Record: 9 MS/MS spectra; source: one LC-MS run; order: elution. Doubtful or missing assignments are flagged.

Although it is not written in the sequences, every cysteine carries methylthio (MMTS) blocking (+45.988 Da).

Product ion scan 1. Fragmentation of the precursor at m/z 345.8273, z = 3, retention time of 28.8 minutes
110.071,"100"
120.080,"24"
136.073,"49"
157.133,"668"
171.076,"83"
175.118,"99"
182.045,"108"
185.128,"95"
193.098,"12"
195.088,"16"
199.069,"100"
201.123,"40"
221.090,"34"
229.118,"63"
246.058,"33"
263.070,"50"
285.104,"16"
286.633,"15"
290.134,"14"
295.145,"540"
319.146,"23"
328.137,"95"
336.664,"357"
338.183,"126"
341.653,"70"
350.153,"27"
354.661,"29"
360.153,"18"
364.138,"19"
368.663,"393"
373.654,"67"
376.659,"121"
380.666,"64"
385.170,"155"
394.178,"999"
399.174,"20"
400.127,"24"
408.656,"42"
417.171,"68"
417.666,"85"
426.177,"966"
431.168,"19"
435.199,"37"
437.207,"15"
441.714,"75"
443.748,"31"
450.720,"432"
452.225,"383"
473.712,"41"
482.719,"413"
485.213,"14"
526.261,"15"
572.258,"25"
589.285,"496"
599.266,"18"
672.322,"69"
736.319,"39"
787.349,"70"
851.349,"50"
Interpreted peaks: immonium H 110.07 | immonium Y 136.07 | a2 157.13 | y1 175.12 | b2 185.13 | internal LD-CO 201.12 | internal LD 229.12 | internal DM(ox) 263.07 | internal M(ox)H 285.10 | y4-NH3++ 286.63 | y4++ 295.15 | y5-CH4SO++ 336.66 | y2 338.18 | y5-NH3++ 360.15 | y5++ 368.66 | y6-CH4SO++ 394.18 | internal DM(ox)H 400.13 | y6-H2O++ 417.17 | y6-NH3++ 417.67 | y6++ 426.18 | y3-NH3 435.20 | y7-CH4SO++ 450.72 | y3 452.23 | y7-H2O++ 473.71 | y7++ 482.72 | y4-NH3 572.26 | y4 589.29 | y5-CH4SO 672.32 | y5 736.32 | y6-CH4SO 787.35 | y6 851.35
Best match: ALDM(ox)HNYR
Assignment confidence: probable, 90%
Competing matches: AIDM(ox)HNYR, outside chance, 10%
PTMs: oxidation on M4
Mass error: -0.3 ppm
Bond coverage: 7 of 7

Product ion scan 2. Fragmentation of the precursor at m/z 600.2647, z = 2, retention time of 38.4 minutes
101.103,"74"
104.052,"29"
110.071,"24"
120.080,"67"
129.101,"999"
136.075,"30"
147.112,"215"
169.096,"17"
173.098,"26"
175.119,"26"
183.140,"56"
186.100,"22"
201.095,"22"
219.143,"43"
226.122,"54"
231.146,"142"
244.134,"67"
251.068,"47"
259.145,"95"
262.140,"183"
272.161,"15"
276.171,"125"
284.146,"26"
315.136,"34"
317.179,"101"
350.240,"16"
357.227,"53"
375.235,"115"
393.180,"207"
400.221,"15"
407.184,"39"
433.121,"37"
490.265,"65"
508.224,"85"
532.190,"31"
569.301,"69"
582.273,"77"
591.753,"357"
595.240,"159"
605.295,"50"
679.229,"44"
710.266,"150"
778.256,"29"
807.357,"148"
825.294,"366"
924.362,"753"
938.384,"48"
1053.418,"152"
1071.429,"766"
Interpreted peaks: immonium M 104.05 | immonium F 120.08 | y1-H2O 129.10 | y1 147.11 | b2-NH3 259.15 | y2 262.14 | b2 276.17 | b3-H2O 357.23 | b3 375.24 | y3 393.18 | internal DDSD 433.12 | b4 490.27 | parent-NH3++ 591.75 | y5 595.24 | b5 605.30 | y6 710.27 | b7 807.36 | y7 825.29 | y8 924.36 | b8 938.38 | b9 1053.42 | y9 1071.43
Best match: KFVDDSDMDK
Assignment confidence: secure, 99%
Competing matches: none
PTMs: none
Mass error: -2.3 ppm
Bond coverage: 8 of 9

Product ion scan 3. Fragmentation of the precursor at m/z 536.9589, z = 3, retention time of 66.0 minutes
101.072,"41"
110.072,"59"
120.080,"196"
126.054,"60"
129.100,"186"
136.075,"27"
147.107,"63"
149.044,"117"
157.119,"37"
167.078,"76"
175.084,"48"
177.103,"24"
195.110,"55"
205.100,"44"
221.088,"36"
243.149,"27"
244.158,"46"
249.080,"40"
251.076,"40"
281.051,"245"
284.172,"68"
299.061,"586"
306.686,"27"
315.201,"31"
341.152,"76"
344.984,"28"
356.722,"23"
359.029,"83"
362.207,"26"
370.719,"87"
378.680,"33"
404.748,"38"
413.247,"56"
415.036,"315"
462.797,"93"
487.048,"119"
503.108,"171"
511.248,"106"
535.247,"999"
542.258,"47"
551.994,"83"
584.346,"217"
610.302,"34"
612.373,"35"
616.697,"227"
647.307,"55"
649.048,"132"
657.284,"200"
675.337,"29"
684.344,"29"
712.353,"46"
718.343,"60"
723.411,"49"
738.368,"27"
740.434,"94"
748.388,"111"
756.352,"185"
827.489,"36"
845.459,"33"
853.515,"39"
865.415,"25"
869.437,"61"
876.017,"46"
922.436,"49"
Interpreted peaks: immonium Q 101.07 | immonium H 110.07 | y2 284.17 | b5++ 306.69 | b6-NH3++ 362.21 | b6++ 370.72 | y6++ 378.68 | y4 542.26 | b5 612.37 | y5 657.28 | y11-H2O++ 675.34 | y11++ 684.34 | b6 740.43 | y12++ 748.39 | y6 756.35 | b7 853.52 | y7 869.44
Best match: IKEIQQLVDEEHK
Assignment confidence: secure, 99%
Competing matches: none
PTMs: none
Mass error: +1.9 ppm
Bond coverage: 8 of 12

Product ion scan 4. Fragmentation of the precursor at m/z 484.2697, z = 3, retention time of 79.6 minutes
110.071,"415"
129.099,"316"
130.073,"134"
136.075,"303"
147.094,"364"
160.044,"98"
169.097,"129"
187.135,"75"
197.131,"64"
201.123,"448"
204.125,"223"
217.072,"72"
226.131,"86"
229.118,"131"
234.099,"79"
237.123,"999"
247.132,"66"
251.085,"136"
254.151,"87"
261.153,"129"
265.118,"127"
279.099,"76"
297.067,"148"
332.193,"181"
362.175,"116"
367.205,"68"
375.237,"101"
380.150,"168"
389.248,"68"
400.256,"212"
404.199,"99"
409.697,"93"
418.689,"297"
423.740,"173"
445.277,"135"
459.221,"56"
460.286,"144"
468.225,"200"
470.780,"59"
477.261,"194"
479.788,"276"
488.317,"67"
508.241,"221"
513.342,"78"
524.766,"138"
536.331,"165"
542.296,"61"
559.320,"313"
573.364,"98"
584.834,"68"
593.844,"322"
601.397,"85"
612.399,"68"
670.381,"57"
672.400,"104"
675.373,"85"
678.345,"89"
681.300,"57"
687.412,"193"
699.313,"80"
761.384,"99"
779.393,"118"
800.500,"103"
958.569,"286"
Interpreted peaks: -
Best match: not identified

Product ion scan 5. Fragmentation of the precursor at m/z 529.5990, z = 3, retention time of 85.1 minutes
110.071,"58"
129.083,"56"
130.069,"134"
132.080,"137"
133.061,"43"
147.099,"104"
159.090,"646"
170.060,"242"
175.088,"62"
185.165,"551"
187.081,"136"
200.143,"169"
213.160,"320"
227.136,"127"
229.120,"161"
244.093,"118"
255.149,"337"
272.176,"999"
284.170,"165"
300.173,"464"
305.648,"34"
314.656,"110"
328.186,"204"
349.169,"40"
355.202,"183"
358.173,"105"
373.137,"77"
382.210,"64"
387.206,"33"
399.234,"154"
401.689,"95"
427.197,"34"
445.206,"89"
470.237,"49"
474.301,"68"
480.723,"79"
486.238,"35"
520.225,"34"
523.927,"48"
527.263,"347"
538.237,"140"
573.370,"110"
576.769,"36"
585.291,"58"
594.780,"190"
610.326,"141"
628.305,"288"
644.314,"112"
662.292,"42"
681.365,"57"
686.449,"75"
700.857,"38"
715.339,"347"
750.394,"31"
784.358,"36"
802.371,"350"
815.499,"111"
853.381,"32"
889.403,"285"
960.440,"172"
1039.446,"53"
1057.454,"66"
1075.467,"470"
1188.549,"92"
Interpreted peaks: immonium H 110.07 | immonium W 159.09 | internal LV-CO 185.17 | internal LV 213.16 | internal ID 229.12 | internal GDA 244.09 | a2 272.18 | y2 284.17 | b2 300.17 | y6-H2O++ 305.65 | y6++ 314.66 | internal VID 328.19 | y7-H2O++ 349.17 | y7++ 358.17 | y8++ 401.69 | y9++ 445.21 | y4 470.24 | y10++ 480.72 | parent-NH3+++ 523.93 | y5 527.26 | y11++ 538.24 | y12++ 594.78 | y6 628.31 | y13++ 644.31 | y14++ 700.86 | y7 715.34 | y8-H2O 784.36 | y8 802.37 | y9 889.40 | y10 960.44 | y11-H2O 1057.45 | y11 1075.47 | y12 1188.55
Best match: WLVIDASSSTGDAHK
Assignment confidence: secure, 99%
Competing matches: none
PTMs: none
Mass error: +1.0 ppm
Bond coverage: 12 of 14

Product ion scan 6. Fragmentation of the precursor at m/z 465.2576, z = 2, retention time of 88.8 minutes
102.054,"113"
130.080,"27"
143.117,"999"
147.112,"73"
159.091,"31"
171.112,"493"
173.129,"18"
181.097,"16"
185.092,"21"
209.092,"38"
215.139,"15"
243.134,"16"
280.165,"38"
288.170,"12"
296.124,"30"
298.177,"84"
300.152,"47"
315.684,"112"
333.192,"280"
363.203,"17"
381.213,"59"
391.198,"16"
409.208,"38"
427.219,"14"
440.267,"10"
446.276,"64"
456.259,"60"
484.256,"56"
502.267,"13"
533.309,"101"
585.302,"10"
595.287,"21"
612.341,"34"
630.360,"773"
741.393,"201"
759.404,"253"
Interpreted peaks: immonium E 102.05 | a2 143.12 | y1 147.11 | immonium W 159.09 | b2 171.11 | internal PS 185.09 | internal LE-CO 215.14 | internal LE 243.13 | internal PSL-H2O 280.17 | internal PSL 298.18 | b3 300.15 | y5++ 315.68 | y2 333.19 | internal LEPS 427.22 | y3 446.28 | internal PSLW 484.26 | y4 533.31 | y5 630.36 | y6-H2O 741.39 | y6 759.40
Best match: GLEPSLWK
Assignment confidence: secure, 99%
Competing matches: none
PTMs: none
Mass error: -1.3 ppm
Bond coverage: 6 of 7

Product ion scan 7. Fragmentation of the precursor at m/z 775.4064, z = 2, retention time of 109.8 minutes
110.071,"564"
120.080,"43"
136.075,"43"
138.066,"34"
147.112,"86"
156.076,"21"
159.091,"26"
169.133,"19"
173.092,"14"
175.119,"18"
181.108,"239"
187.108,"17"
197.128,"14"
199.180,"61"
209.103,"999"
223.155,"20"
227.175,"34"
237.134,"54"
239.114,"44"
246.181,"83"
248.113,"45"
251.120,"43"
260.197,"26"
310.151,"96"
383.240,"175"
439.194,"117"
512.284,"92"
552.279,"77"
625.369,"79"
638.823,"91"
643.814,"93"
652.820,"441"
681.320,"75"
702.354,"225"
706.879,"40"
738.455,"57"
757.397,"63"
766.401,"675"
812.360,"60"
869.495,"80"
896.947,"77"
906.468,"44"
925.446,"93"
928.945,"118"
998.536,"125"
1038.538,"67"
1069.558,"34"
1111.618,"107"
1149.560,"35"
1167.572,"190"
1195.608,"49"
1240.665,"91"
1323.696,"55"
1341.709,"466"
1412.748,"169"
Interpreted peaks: immonium H 110.07 | y1 147.11 | internal AT 173.09 | a2 181.11 | internal LL-CO 199.18 | b2 209.10 | internal LL 227.18 | internal HV 237.13 | y2 246.18 | b3 310.15 | y3 383.24 | b4 439.19 | y4 512.28 | b5 552.28 | y5 625.37 | b11-H2O++ 643.81 | b11++ 652.82 | b6 681.32 | b12++ 702.35 | y12++ 706.88 | y6 738.46 | parent-H2O++ 766.40 | b7 812.36 | y7 869.50 | b8 925.45 | y8 998.54 | b9 1038.54 | y9 1111.62 | b10-H2O 1149.56 | b10 1167.57 | y10 1240.67 | y11-H2O 1323.70 | y11 1341.71 | y12 1412.75
Best match: HATELEMLLEHVK
Assignment confidence: secure, 99%
Competing matches: none
PTMs: none
Mass error: +0.8 ppm
Bond coverage: 12 of 12

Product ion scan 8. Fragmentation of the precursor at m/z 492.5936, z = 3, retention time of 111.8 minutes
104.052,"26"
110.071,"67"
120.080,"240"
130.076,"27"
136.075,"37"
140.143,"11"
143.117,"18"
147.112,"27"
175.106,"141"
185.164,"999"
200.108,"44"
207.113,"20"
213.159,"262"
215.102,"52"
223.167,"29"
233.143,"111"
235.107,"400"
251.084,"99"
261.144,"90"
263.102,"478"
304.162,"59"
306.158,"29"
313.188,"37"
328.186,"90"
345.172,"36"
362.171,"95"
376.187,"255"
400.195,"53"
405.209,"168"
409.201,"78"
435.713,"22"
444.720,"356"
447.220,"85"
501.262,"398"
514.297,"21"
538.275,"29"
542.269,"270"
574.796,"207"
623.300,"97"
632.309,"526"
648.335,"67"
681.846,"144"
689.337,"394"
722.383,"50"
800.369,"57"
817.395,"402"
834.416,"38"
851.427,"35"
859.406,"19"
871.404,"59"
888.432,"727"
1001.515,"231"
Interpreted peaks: immonium H 110.07 | immonium F 120.08 | a2 185.16 | b2 213.16 | internal VD 215.10 | internal DF-CO 235.11 | internal DF 263.10 | y2 304.16 | internal LAQ 313.19 | b3 328.19 | y5++ 345.17 | internal VDF 362.17 | internal DFL 376.19 | y6-H2O++ 400.20 | y3 405.21 | y6++ 409.20 | y7-H2O++ 435.71 | y7++ 444.72 | y8++ 501.26 | y4 542.27 | y9++ 574.80 | y10-H2O++ 623.30 | y10++ 632.31 | y11++ 681.85 | y5 689.34 | y6-NH3 800.37 | y6 817.40 | y7-NH3 871.40 | y7 888.43 | y8 1001.52
Best match: LVDFLAQFHTER
Assignment confidence: secure, 99%
Competing matches: none
PTMs: none
Mass error: +1.4 ppm
Bond coverage: 10 of 11

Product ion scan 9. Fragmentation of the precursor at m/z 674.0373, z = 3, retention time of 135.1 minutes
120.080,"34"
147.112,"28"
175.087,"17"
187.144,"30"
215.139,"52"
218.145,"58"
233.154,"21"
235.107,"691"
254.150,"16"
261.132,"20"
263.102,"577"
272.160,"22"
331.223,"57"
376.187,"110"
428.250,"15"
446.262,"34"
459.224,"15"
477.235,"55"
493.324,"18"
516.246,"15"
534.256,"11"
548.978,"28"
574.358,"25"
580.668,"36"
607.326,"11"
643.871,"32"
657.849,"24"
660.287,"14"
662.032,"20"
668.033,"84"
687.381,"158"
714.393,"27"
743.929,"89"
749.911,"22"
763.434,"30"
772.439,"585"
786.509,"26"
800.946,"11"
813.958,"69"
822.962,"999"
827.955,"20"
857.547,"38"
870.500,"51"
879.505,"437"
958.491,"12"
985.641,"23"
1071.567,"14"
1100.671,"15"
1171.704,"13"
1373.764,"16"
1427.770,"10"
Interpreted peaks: immonium F 120.08 | y1 147.11 | internal LT-CO 187.14 | internal LT 215.14 | a2 235.11 | internal LTG-H2O 254.15 | b2 263.10 | internal LTG 272.16 | b3 376.19 | y4-H2O 428.25 | y4 446.26 | b4-H2O 459.22 | b4 477.24 | y9++ 493.32 | b5-H2O 516.25 | b5 534.26 | y16+++ 548.98 | y5 574.36 | y12++ 643.87 | parent-H2O+++ 668.03 | y13++ 687.38 | y14++ 743.93 | y15-H2O++ 763.43 | y15++ 772.44 | y7 786.51 | y16-H2O++ 813.96 | y16++ 822.96 | y8 857.55 | y17-H2O++ 870.50 | y17++ 879.51 | y9 985.64 | y10 1100.67 | y11 1171.70 | y13 1373.76
Best match: DFLTGLSDADKAVLKDIAK
Assignment confidence: secure, 99%
Competing matches: none
PTMs: none
Mass error: +0.6 ppm
Bond coverage: 14 of 18

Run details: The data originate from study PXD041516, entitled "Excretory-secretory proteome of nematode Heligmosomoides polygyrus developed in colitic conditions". The sample was prepared from Heligmosomoides polygyrus bakeri. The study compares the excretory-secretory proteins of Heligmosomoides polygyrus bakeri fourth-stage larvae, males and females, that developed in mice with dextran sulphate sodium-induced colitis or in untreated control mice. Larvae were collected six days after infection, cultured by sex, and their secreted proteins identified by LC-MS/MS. Experimental condition: material: excretory-secretory products; time: L4 stage (6 days post infection). Digestion was done with trypsin. Instrument for these spectra: LTQ Orbitrap Elite.